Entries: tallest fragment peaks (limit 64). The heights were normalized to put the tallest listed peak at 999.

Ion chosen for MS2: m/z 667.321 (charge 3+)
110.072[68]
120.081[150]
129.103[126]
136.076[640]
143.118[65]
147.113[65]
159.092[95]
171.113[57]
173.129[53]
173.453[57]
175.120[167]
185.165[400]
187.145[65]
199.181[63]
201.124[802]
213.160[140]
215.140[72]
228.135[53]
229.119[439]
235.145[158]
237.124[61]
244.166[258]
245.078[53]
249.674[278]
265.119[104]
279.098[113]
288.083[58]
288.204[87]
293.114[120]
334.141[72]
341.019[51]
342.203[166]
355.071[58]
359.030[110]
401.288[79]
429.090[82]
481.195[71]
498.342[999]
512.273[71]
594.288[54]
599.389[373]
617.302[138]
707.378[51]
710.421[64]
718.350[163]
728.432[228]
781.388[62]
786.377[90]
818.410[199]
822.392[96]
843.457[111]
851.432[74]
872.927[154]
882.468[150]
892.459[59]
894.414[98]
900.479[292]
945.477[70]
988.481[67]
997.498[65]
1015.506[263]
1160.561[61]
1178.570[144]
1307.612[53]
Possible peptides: {"DLLSTYEYDGDETPIIR": 0.99}
PTMs: none
Molecular formula: C88H134N20O33
Intensity explained: 63%
Bonds covered: 13 of 16
Residues the ladder does not order: D1-L2, S4-Y6
Peak labels: y4+ at 498.342, a2+ at 201.124, imm. Y at 136.076, b2+ at 229.119, y5+ at 599.389, y8+ at 900.479, y4++ at 249.674, y9+ at 1015.506, y6+ at 728.432, y1+ at 175.120, b3+ at 342.203, y8-H2O+ at 882.468, y10+ at 1178.570, internal YE at 293.114, internal YD at 279.098, y7+ at 843.457, internal TY at 265.119, b7+ at 822.392, y2+ at 288.204, y3+ at 401.288, internal STYE at 481.195, b5-H2O+ at 512.273, y9-H2O+ at 997.498, y6-H2O+ at 710.421, internal TY-CO at 237.124, y10-H2O+ at 1160.561, internal DGD at 288.083, internal DE at 245.078, y11+ at 1307.612

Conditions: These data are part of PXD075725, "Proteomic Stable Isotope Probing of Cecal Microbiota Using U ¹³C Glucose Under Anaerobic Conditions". Recorded for this sample: organism: mouse cecal microbiota; treatment: 100% U-13C glucose labelling; medium: deoxygenated M9 medium with 0.3 g/L sodium thioglycolate; setting: anaerobic incubation. The sample was digested using trypsin. MS2 spectra: HCD, acquired on Orbitrap Fusion Lumos.